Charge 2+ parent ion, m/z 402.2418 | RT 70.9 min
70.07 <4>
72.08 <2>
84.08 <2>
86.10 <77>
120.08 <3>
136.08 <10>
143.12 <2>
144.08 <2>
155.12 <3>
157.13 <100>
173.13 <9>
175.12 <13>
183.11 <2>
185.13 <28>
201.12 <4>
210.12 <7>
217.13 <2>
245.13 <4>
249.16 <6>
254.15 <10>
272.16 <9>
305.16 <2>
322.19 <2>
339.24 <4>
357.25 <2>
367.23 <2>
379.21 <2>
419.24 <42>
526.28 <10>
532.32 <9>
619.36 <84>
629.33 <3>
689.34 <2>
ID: ALSLPFR
Match probability: 0.99
Next best: none close
Chemical formula: C38H62N10O9
Measured neutral mass: 802.469 Da
Order not shown by the fragments: A1-L2
Explained peaks: 175.12 = y1 | 322.19 = y2 | 419.24 = y3 | 532.32 = y4 | 619.36 = y5 | 185.13 = b2 | 272.16 = b3 | 305.16 = y2-NH3 | 254.15 = b3-H2O | 367.23 = b4-H2O | 157.13 = a2 | 173.13 = internal LS-CO | 183.11 = internal LS-H2O | 201.12 = internal LS | 217.13 = internal PF-CO | 245.13 = internal PF | 70.07 = imm. P | 86.10 = imm. L/I | 120.08 = imm. F

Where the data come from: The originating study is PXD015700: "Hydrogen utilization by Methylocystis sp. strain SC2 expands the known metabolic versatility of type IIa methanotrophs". Source organism: Methylocystis hydrogenophila. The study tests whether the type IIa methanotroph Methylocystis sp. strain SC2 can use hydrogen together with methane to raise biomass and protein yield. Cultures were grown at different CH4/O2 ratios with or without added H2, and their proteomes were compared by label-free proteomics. The sample: strain: SC2; material: cells. Protein cleavage by trypsin. Instrument of acquisition: Q Exactive.